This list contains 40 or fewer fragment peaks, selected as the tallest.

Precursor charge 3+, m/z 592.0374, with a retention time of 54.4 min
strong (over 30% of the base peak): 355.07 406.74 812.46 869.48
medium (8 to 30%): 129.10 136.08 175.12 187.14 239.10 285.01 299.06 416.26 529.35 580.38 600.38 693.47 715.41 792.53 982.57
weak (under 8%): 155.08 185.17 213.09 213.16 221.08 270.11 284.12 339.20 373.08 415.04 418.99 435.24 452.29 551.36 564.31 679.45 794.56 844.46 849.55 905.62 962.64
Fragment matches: 175.12 is y1+ +R | 416.26 is y3+ +QL | 529.35 is y4+ +I | 600.38 is y5+ +A | 715.41 is y6+ +D | 812.46 is y7+ +P | 406.74 is y7++ | 869.48 is y8+ +G | 435.24 is y8++ | 982.57 is y9+ +L | 580.38 is b6+ | 693.47 is b7+ +L | 792.53 is b8+ +V | 905.62 is b9+ +L | 962.64 is b10+ +G | 155.08 is internal GP | 185.17 is internal LV-CO | 213.09 is internal PD | 213.16 is internal LV | 270.11 is internal GPD | 284.12 is internal PDA | 339.20 is internal GPAL
Best match: LKGPALLVLGPDAIQLR
Match probability: 99%
Theoretical neutral mass: 1773.0876 Da
Precursor mass error: +1.5 ppm
Share of listed intensity explained: 59%
Species: Homo sapiens
Precursor neutral mass: 1773.090 Da
Residues whose order the peaks leave open: L1-L6, Q15-L16

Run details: Origin (species): Homo sapiens. Note that fragmentation was by HCD.